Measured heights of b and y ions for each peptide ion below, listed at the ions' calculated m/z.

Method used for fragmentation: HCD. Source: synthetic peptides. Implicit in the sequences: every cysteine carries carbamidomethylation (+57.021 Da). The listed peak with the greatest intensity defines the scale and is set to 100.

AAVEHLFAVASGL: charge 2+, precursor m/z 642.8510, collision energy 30
(132.102, 38.99) y1
(143.081, 7.00) b2
(189.123, 79.98) y2
(242.150, 13.00) b3
(276.155, 45.00) y3
(311.171, 3.00) b6++
(347.193, 29.00) y4
(420.224, 9.00) b8++
(446.261, 6.00) y5
(469.758, 15.00) b9++
(505.277, 5.00) b10++
(508.251, 18.01) b5
(621.336, 43.99) b6
(768.404, 43.99) b7
(839.441, 100.00) b8
(938.509, 95.02) b9
(1009.547, 46.00) b10
(1096.579, 13.00) b11
(1153.600, 7.00) b12

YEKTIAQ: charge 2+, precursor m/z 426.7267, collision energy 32
(147.076, 100.00) y1
(218.114, 40.99) y2
(293.113, 20.00) b2
(331.198, 5.00) y3
(421.208, 9.00) b3
(432.245, 2.00) y4
(522.256, 22.00) b4
(560.340, 47.00) y5
(635.340, 8.00) b5
(689.383, 30.00) y6
(706.377, 12.00) b6

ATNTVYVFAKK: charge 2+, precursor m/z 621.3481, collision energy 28
(147.113, 13.00) y1
(173.092, 18.01) b2
(275.208, 11.00) y2
(287.135, 7.00) b3
(346.245, 8.00) y3
(388.183, 15.00) b4
(478.284, 3.00) y8++
(487.251, 4.00) b5
(493.313, 16.00) y4
(535.306, 22.00) y9++
(585.830, 13.00) y10++
(592.382, 15.00) y5
(650.314, 3.00) b6
(755.445, 100.00) y6
(854.513, 49.00) y7
(955.561, 37.99) y8
(1069.604, 37.01) y9
(1095.583, 3.00) b10

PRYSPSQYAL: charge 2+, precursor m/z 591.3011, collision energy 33
(132.102, 13.00) y1
(203.139, 17.00) y2
(254.161, 4.00) b2
(301.158, 3.00) b5++
(344.674, 6.00) b6++
(366.202, 2.00) y3
(408.704, 18.01) b7++
(490.235, 13.00) b8++
(504.257, 12.00) b4
(525.754, 2.00) b9++
(688.341, 15.00) b6
(816.400, 100.00) b7
(979.463, 25.00) b8
(1050.500, 10.00) b9

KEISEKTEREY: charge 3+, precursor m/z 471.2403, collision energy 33
(182.081, 10.00) y1
(258.145, 3.00) b2
(349.161, 4.00) y5++
(371.229, 5.00) b3
(413.209, 9.00) y6++
(467.225, 13.00) y3
(477.730, 5.00) y7++
(521.246, 35.01) y8++
(577.788, 26.00) y9++
(587.304, 9.00) b5
(596.267, 36.01) y4
(642.309, 42.99) y10++
(697.315, 100.00) y5
(825.410, 18.99) y6
(954.453, 9.00) y7
(1041.485, 24.00) y8

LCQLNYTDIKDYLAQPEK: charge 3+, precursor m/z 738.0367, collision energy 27
(147.113, 8.00) y1
(274.122, 93.99) b2
(276.155, 2.00) y2
(373.208, 70.02) y3
(402.181, 35.01) b3
(501.267, 7.00) y4
(515.265, 9.00) b4
(546.290, 14.00) y9++
(572.304, 15.00) y5
(602.832, 27.00) y10++
(629.308, 3.00) b5
(660.346, 7.00) y11++
(682.829, 3.00) b11++
(685.388, 9.00) y6
(710.870, 16.00) y12++
(764.361, 2.00) b12++
(792.401, 21.00) y13++
(848.451, 11.00) y7
(849.423, 52.98) y14++
(905.965, 60.01) y15++
(920.451, 2.00) b15++
(963.478, 21.00) y8
(969.994, 100.00) y16++
(1008.445, 5.00) b8
(1033.499, 2.00) b17++
(1050.009, 25.00) y17++
(1091.573, 10.00) y9
(1121.530, 1.00) b9
(1204.657, 4.00) y10
(1319.684, 4.00) y11
(1420.732, 4.00) y12
(1583.795, 2.00) y13
(1697.838, 1.00) y14

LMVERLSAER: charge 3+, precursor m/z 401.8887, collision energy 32
(175.119, 16.00) y1
(245.132, 3.00) b2
(366.212, 11.00) y6++
(375.199, 2.00) y3
(430.733, 11.00) y7++
(462.231, 6.00) y4
(480.267, 100.00) y8++
(545.787, 79.98) y9++
(575.315, 7.00) y5

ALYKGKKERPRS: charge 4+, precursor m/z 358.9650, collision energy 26
(185.128, 3.00) b2
(359.204, 39.99) y3
(362.556, 10.00) y9+++
(386.725, 6.00) y6++
(416.911, 100.00) y10+++
(450.772, 1.00) y7++
(454.605, 41.99) y11+++
(479.283, 48.00) y8++
(543.331, 28.00) y9++
(624.862, 6.00) y10++